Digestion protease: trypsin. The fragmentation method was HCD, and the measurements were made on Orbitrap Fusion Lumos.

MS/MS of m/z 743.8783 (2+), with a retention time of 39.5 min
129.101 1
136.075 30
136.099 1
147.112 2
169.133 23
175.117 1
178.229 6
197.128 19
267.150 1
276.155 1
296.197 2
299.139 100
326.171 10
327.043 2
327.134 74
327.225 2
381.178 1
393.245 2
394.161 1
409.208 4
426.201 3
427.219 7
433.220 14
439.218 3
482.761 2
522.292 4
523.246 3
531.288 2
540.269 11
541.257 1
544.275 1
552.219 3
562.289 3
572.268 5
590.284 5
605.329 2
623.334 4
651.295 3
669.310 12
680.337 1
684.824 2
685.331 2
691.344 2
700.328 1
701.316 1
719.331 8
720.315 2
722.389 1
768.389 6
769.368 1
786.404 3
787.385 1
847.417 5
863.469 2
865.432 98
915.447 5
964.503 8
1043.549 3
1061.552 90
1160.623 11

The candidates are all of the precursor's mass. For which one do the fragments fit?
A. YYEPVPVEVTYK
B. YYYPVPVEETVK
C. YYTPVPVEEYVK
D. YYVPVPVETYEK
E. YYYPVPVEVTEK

D, YYVPVPVETYEK.

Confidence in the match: 99%
Peak labels:
129.10: y1-H2O
136.08: Y immonium
147.11: y1
169.13: int(VP-CO)
197.13: int(VP)
276.16: y2
296.20: int(VPV)
299.14: a2
326.17: int(PVE)
327.13: b2
394.16: int(ETY)
426.20: b3
427.22: int(PVET)
433.22: y7++
439.22: y3
482.76: y8++
522.29: int(PVPVE)
523.25: b4
531.29: y9++
540.27: y4
590.28: int(PVETY)
651.30: y5-H2O
669.31: y5
719.33: int(PVETYE)
768.39: y6
847.42: y7-H2O
865.43: y7
964.50: y8
1043.55: y9-H2O
1061.55: y9
1160.62: y10